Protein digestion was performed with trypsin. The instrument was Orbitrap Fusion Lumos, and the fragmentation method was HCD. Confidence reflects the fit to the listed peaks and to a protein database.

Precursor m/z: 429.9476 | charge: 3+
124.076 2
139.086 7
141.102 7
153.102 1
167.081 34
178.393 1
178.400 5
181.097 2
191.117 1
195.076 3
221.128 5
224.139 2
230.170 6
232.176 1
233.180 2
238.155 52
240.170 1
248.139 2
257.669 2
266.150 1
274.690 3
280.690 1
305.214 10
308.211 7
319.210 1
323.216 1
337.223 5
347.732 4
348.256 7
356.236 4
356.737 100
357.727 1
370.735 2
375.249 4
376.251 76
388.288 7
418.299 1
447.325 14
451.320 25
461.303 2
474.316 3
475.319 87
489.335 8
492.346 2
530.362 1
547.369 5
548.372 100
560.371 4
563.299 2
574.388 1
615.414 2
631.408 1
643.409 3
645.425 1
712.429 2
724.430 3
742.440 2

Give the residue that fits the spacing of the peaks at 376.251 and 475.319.
gap=99.068; residue=valine (V); residue mass=99.068

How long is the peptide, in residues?
It has 7 residues.

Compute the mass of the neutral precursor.
In daltons, 1286.821, from (m/z − 1.00728) × 3.

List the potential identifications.
[TMTpro]-AVVS[Dehydrated]PPK[TMTpro] (90%)

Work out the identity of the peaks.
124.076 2 ?
139.086 7 int. S[Dehydrated]P-CO
141.102 7 ?
153.102 1 ?
167.081 34 int. S[Dehydrated]P
178.393 1 ?
178.400 5 ?
181.097 2 ?
191.117 1 ?
195.076 3 ?
221.128 5 ?
224.139 2 ?
230.170 6 ?
232.176 1 ?
233.180 2 ?
238.155 52 ?
240.170 1 ?
248.139 2 int. VS[Dehydrated]P-H2O
257.669 2 ?
266.150 1 int. VS[Dehydrated]P
274.690 3 y2++
280.690 1 ?
305.214 10 tag ion
308.211 7 ?
319.210 1 ?
323.216 1 y3++
337.223 5 ?
347.732 4 ?
348.256 7 a1+
356.236 4 ?
356.737 100 ?
357.727 1 y4++
370.735 2 ?
375.249 4 ?
376.251 76 b1+
388.288 7 ?
418.299 1 ?
447.325 14 a2+
451.320 25 y1+
461.303 2 ?
474.316 3 ?
475.319 87 b2+
489.335 8 ?
492.346 2 ?
530.362 1 y2-H2O+
547.369 5 ?
548.372 100 y2+
560.371 4 ?
563.299 2 ?
574.388 1 b3+
615.414 2 a4+
631.408 1 ?
643.409 3 b4+
645.425 1 y3+
712.429 2 ?
724.430 3 ?
742.440 2 ?

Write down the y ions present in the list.
y1, y2, y3 and y4.

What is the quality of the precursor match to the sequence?
Computed m/z 429.9475, giving +0.2 ppm error.